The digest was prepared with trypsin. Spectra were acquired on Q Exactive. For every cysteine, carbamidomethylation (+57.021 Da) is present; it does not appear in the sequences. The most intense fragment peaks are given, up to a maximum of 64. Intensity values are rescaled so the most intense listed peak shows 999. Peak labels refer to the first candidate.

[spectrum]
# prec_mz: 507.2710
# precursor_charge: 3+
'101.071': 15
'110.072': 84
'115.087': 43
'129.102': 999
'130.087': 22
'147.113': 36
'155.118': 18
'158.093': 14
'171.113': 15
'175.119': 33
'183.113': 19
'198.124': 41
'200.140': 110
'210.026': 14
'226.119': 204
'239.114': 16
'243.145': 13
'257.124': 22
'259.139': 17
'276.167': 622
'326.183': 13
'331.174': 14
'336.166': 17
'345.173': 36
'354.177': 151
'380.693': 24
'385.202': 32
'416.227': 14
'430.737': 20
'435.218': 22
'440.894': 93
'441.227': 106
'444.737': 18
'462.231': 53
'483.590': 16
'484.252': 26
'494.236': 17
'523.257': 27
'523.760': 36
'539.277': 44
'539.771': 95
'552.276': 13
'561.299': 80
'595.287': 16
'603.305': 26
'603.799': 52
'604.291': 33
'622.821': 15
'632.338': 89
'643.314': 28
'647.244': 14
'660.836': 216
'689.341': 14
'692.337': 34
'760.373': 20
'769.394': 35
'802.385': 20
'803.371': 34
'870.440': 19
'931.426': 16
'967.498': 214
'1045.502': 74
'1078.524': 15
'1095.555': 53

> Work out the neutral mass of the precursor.
1518.791 Da, the result of (m/z minus 1.00728) times 3.

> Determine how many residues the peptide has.
Peptide length = 14 residues.

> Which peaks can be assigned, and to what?
276.167 = y2+ | 660.836 = y12++ | 967.498 = y9+ | 226.119 = int. PQ | 354.177 = int. PQQ | 200.140 = b2+ | 441.227 = y12+++ isotope | 539.771 = y10-NH3++ | 440.894 = y12+++ | 632.338 = y6+ | 110.072 = imm H | 561.299 = y5+ | 462.231 = y4+ | 1095.555 = y10+ | 603.799 = y11-NH3++ | 539.277 = y10-H2O++ | 198.124 = int. PQ-CO | 769.394 = y7+ | 175.119 = y1+ | 385.202 = y7++ | 603.305 = y11-H2O++ | 484.252 = y9++ | 257.124 = int. QQ | 183.113 = b2-NH3+ | 870.440 = y8+ | 444.737 = b8++ | 336.166 = int. PTH | 259.139 = y2-NH3+ | 483.590 = y13+++ | 239.114 = int. TH | 1078.524 = y10-NH3+ | 622.821 = b12++ | 101.071 = imm Q | 171.113 = int. AV | 689.341 = int. PQQPTH | 158.093 = y1-NH3+ | 552.276 = int. PQQPT

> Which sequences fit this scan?
AKPQQPTHAVADTR - 0.99